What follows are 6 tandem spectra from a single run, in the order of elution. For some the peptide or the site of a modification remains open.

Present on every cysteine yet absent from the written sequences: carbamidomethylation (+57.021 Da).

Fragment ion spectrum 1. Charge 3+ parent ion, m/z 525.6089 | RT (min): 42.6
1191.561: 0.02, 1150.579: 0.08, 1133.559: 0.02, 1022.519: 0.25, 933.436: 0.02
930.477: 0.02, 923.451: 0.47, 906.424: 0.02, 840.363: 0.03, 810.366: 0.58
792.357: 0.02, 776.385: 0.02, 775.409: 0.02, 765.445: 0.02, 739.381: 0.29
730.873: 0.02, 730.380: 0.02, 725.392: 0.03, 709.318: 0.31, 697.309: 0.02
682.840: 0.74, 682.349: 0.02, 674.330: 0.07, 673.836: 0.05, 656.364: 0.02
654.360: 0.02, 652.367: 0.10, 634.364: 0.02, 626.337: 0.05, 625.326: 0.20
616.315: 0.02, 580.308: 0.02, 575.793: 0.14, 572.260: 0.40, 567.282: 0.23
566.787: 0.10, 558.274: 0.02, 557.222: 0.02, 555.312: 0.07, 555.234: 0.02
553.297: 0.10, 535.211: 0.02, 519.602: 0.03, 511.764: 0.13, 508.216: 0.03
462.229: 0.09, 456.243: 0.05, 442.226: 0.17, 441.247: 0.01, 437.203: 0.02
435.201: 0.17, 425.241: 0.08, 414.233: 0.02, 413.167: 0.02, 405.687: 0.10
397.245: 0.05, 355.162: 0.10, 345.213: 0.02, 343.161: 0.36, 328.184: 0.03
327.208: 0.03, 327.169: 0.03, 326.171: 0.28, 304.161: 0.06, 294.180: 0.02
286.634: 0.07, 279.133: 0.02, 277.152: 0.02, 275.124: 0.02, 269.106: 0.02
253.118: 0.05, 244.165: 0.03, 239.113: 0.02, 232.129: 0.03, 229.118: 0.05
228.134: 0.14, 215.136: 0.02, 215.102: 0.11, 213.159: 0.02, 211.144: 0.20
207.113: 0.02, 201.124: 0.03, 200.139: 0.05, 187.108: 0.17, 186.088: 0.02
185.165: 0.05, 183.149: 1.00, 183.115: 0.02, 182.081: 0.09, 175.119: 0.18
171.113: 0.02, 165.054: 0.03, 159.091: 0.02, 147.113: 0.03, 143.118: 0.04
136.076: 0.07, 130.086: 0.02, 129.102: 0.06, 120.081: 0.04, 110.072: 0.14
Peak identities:
Imm-H: 110.072
y1+: 175.119
a2+: 183.149
int(VI-CO): 185.165
int(DV-CO): 187.108
int(VQ-CO): 200.139
int(ID-CO): 201.124
b2+: 211.144
int(VI): 213.159
int(DV): 215.102
int(VQ): 228.134
int(ID): 229.118
int(TH): 239.113
int(HM): 269.106
int(HH): 275.124
y4++: 286.634
y2+: 304.161
b3+: 326.171
int(IDV): 328.184
int(DVQ): 343.161
y5++: 355.162
a4+: 397.245
y6++: 405.687
b4+: 425.241
y3+: 435.201
int(DVQV): 442.226
int(IDVQ): 456.243
y7++: 462.229
y8++: 511.764
precursor-H2O+++: 519.602
int(HHMQ[Deamidated]): 535.211
b5+: 553.297
y4-NH3+: 555.234
y9-H2O++: 566.787
y9-NH3++: 567.282
y4+: 572.260
y9++: 575.793
y10++: 625.326
b6+: 652.367
y11-H2O++: 673.836
y11-NH3++: 674.330
y11++: 682.840
y5+: 709.318
y12-H2O++: 730.380
y12-NH3++: 730.873
y12++: 739.381
b7+: 765.445
y6-H2O+: 792.357
y6+: 810.366
y7-NH3+: 906.424
y7+: 923.451
y8+: 1022.519
y9-NH3+: 1133.559
y9+: 1150.579
Candidate sequences:
- PIDVQVITHHMQ[Deamidated]R 0.99
Backbone bonds with an ion: 12 of 12
Order not shown by the fragments: none

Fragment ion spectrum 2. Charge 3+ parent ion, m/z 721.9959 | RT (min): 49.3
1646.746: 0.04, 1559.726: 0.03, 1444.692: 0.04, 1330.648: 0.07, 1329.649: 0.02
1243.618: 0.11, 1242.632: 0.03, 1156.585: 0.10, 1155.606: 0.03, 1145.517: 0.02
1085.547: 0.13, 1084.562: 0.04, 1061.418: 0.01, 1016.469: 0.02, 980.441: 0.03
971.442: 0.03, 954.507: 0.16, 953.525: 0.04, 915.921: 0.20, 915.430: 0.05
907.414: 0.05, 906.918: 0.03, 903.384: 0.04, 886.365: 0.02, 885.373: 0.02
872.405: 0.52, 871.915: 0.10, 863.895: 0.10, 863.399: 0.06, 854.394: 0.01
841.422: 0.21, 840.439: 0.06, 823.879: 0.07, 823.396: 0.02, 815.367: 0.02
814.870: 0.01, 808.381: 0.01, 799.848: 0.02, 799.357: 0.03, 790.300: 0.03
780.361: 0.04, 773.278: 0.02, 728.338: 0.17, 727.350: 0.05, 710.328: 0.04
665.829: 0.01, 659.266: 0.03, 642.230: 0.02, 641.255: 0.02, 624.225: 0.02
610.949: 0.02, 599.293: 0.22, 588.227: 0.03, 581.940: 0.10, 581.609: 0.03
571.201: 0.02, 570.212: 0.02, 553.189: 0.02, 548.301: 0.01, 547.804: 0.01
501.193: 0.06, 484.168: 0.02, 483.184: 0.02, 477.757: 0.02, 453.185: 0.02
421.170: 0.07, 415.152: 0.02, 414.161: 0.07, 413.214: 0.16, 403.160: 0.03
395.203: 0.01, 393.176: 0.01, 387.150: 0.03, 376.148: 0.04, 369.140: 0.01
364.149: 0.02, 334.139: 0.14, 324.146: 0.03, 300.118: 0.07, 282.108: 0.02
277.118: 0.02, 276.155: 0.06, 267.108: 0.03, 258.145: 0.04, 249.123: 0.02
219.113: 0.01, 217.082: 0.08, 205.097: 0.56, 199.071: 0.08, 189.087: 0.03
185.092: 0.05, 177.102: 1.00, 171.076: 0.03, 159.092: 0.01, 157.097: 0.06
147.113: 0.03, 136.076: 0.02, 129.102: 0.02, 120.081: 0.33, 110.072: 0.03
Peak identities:
Imm-H: 110.072
Imm-F: 120.081
y1-H2O+: 129.102
y1+: 147.113
int(SP-CO): 157.097
Imm-W: 159.092
a2+: 177.102
int(SP): 185.092
int(ES-CO): 189.087
int(ES-H2O): 199.071
b2+: 205.097
int(ES): 217.082
int(FE-CO): 249.123
y2-H2O+: 258.145
int(HE): 267.108
y2+: 276.155
int(FE): 277.118
int(PSD-H2O): 282.108
int(PSD): 300.118
int(WH): 324.146
b3+: 334.139
int(FES): 364.149
int(SPSD): 387.150
a4+: 393.176
y3-H2O+: 395.203
b4-H2O+: 403.160
y3+: 413.214
int(PSDN): 414.161
b4+: 421.170
int(Q[Deamidated]WH): 453.185
y7++: 477.757
int(PSDNS): 501.193
int(PSDNSS): 588.227
y4+: 599.293
y16+++: 610.949
y11++: 665.829
y5-H2O+: 710.328
y5+: 728.338
y13++: 780.361
y14-H2O++: 814.870
y14-NH3++: 815.367
y14++: 823.879
y6+: 841.422
y15-H2O++: 863.399
y15-NH3++: 863.895
y15++: 872.405
y16-H2O++: 906.918
y16-NH3++: 907.414
y16++: 915.921
y7+: 954.507
y17-H2O++: 971.442
y17++: 980.441
b11-H2O+: 1061.418
y8+: 1085.547
y9+: 1156.585
y10+: 1243.618
y11+: 1330.648
y12+: 1444.692
y13+: 1559.726
y14+: 1646.746
Candidate sequences:
- GFESPSDNSSAMLLQ[Deamidated]WHEK 0.99
Backbone bonds with an ion: 17 of 18
Order not shown by the fragments: G1-F2

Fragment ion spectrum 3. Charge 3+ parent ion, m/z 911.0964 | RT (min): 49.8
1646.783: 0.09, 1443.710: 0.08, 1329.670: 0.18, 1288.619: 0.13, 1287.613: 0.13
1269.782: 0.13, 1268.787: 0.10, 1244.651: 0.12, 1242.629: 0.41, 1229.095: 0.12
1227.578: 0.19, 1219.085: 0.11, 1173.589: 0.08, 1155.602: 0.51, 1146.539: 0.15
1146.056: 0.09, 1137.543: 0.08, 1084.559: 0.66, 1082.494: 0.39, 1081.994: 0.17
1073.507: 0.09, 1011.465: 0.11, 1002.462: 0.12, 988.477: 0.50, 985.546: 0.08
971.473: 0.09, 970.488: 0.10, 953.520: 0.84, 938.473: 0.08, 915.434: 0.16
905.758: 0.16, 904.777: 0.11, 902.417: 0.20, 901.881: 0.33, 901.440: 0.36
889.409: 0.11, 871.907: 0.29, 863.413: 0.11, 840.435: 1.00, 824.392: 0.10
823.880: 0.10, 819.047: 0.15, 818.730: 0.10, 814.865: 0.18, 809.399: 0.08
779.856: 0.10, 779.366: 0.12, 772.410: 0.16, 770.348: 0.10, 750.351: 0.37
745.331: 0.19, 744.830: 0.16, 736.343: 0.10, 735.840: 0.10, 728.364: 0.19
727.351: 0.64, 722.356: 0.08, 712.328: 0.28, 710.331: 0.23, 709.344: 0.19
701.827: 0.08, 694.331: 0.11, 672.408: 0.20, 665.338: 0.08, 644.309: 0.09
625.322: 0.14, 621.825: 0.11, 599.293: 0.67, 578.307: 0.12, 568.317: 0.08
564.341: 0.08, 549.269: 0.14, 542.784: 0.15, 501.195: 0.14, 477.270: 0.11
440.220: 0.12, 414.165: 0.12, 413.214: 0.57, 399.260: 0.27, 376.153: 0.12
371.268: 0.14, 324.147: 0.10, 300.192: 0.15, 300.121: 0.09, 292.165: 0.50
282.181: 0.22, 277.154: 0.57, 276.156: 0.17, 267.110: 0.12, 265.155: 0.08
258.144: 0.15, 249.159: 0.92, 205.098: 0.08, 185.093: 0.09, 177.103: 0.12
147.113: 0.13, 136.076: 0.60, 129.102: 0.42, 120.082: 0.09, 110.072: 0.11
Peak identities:
Imm-H: 110.072
Imm-F: 120.082
y1-H2O+: 129.102
Imm-Y: 136.076
y1+: 147.113
int(GF-CO): 177.103
int(SP): 185.093
int(GF): 205.098
a2+: 249.159
y2-H2O+: 258.144
int(HE): 267.110
y2+: 276.156
b2+: 277.154
int(YK): 292.165
int(PSD): 300.121
int(WH): 324.147
y3+: 413.214
int(PSDN): 414.165
b3+: 440.220
y7++: 477.270
int(PSDNS): 501.195
y8++: 542.784
b4+: 568.317
y9++: 578.307
y4+: 599.293
y10++: 621.825
b5+: 625.322
b11++: 644.309
y11++: 665.338
y5-H2O+: 709.344
y5-NH3+: 710.331
y12++: 722.356
y5+: 727.351
b13-H2O++: 735.840
b13-H2O++ M+1: 736.343
b13++: 744.830
b13++ M+1: 745.331
b6+: 772.410
y13++: 779.856
b15-H2O++: 814.865
b15++: 823.880
y6+: 840.435
y15-NH3++: 863.413
y15++: 871.907
b7+: 901.440
precursor-H2O+++: 904.777
y16++: 915.434
y7+: 953.520
b8+: 988.477
b18++: 1002.462
y19++: 1081.994
y19++ M+1: 1082.494
y8+: 1084.559
y20-NH3++: 1137.543
y20++: 1146.056
y9+: 1155.602
b21-H2O++: 1219.085
y21++: 1227.578
y10+: 1242.629
b11+: 1287.613
b11+ M+1: 1288.619
y11+: 1329.670
y12+: 1443.710
Candidate sequences:
- YIYKGFESPSDNSSAMLLQWHEK picked at isotope +1 0.90
Backbone bonds with an ion: 20 of 22
Order not shown by the fragments: Y1-I2, P9-S10

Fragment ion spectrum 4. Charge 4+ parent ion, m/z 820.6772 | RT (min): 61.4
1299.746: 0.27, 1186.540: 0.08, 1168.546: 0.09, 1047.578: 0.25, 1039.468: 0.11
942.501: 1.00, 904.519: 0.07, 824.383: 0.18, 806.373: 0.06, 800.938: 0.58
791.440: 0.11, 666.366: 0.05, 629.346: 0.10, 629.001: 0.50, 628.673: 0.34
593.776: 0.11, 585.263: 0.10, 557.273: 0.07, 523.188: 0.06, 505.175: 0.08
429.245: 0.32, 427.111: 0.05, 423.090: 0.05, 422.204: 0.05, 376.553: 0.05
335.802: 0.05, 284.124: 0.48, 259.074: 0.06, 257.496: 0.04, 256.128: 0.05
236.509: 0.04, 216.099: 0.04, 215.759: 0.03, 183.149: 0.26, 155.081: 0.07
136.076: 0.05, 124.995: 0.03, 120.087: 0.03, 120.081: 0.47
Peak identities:
Imm-F: 120.081
Imm-Y: 136.076
int(PG): 155.081
int(TN): 216.099
b2-H2O+: 259.074
int(PGE): 284.124
y4+: 429.245
b4-H2O+: 523.188
int(PGEPGF): 585.263
y18+++: 628.673
y19+++: 666.366
y7+: 791.440
y15++: 800.938
b7-H2O+: 806.373
b7+: 824.383
y8+: 904.519
y18++: 942.501
b9+: 1039.468
y20++: 1047.578
b10-H2O+: 1168.546
b10+: 1186.540
y12+: 1299.746
Candidate sequences:
- EM[Oxidation]YTLGITNFPIPGEPGFPLNAIYAKPANK 0.90
Backbone bonds with an ion: 10 of 29
Order not shown by the fragments: E1-I7, T8-N9, P13-E15, P16-F18, P19-A22, Y24-K26, P27-K30

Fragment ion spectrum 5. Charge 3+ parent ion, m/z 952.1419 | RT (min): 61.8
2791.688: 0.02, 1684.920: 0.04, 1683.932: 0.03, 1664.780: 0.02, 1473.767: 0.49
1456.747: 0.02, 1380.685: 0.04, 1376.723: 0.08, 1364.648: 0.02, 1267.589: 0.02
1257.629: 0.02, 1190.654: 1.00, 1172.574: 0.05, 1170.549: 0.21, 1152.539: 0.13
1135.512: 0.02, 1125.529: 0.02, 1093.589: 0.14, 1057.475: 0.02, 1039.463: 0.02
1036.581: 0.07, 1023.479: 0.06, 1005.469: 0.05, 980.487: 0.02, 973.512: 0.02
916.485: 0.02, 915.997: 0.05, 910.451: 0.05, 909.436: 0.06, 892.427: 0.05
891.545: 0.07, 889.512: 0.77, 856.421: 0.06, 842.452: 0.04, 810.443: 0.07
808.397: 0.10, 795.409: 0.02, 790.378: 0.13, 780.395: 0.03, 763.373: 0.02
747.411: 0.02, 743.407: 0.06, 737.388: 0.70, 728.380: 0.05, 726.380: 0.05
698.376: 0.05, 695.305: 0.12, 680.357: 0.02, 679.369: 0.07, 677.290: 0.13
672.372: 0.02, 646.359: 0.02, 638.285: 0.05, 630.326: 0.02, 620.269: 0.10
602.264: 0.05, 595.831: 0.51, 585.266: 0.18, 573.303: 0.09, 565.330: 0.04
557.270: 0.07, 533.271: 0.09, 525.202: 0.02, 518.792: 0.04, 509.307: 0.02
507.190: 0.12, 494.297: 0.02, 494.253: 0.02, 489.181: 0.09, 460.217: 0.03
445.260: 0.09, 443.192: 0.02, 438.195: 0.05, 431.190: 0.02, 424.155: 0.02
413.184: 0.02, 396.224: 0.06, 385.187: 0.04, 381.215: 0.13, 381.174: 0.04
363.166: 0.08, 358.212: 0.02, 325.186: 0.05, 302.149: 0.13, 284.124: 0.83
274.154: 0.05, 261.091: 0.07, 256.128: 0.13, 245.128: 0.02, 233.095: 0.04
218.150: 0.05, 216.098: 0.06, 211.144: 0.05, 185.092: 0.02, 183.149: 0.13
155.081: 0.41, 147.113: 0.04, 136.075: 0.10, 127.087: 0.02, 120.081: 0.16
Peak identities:
Imm-F: 120.081
int(PG-CO): 127.087
Imm-Y: 136.075
y1+: 147.113
int(PG): 155.081
int(PI-CO): 183.149
int(PI): 211.144
int(TN): 216.098
y2+: 218.150
a2+: 233.095
int(FP): 245.128
b2+: 261.091
int(PGE): 284.124
int(PGF): 302.149
int(PLN): 325.186
int(FPI): 358.212
int(TNF): 363.166
int(PGEP): 381.174
y3+: 381.215
int(PLNA): 396.224
b3+: 424.155
int(EPGF): 431.190
int(PGEPG): 438.195
y8++: 445.260
int(TNFP): 460.217
y4+: 494.297
b4-H2O+: 507.190
int(PLNAI): 509.307
y9++: 518.792
b4+: 525.202
y5+: 565.330
int(PGEPGF): 585.266
y11++: 595.831
b5-H2O+: 620.269
b5+: 638.285
int(PLNAIY): 672.372
b6-H2O+: 677.290
y6+: 679.369
y13-NH3++: 680.357
b6+: 695.305
y14-H2O++: 728.380
y14++: 737.388
a7+: 780.395
b7-H2O+: 790.378
b7+: 808.397
y16++: 842.452
y8+: 889.512
b8+: 909.436
y17++: 915.997
b9-H2O+: 1005.469
b9+: 1023.479
y9+: 1036.581
y10+: 1093.589
b10-H2O+: 1152.539
b10+: 1170.549
y11+: 1190.654
b11+: 1267.589
y13+: 1376.723
b12+: 1380.685
y14-NH3+: 1456.747
y14+: 1473.767
Candidate sequences:
- EMYTLGITNFPIPGEPGFPLNAIYAK picked at isotope +1 0.90
Backbone bonds with an ion: 22 of 25
Order not shown by the fragments: E1-M2, G14-E15, P19-L20

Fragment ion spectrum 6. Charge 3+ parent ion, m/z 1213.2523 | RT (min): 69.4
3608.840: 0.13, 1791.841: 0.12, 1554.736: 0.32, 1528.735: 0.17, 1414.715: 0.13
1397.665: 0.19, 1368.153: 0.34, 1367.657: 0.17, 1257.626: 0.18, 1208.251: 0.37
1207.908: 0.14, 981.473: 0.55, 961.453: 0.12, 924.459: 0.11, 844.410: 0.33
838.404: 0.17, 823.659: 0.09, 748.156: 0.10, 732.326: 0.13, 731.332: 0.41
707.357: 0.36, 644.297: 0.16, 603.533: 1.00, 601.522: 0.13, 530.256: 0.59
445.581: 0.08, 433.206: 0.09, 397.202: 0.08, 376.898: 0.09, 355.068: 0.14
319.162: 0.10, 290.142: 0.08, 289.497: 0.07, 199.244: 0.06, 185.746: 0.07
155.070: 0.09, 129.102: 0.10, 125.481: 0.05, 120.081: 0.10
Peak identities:
Imm-F: 120.081
y1-H2O+: 129.102
y3+: 319.162
y4+: 433.206
y5+: 530.256
y6+: 644.297
y13++: 707.357
y7+: 731.332
y15++: 838.404
y8+: 844.410
y9+: 981.473
y11+: 1257.626
y25++: 1367.657
y25++ M+1: 1368.153
y14+: 1528.735
Candidate sequences:
- FENAAAGNKPEAVEVTFADFDGVLYHISNPNGDK picked at isotope +1 0.55
- FENAAAGN[Deamidated]KPEAVEVTFADFDGVLYHISNPNGDK 0.15
- FEN[Deamidated]AAAGNKPEAVEVTFADFDGVLYHISNPNGDK 0.15

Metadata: The sample analysed here came from Homo sapiens. Cleavage enzyme: trypsin. For these spectra the fragmentation method was HCD.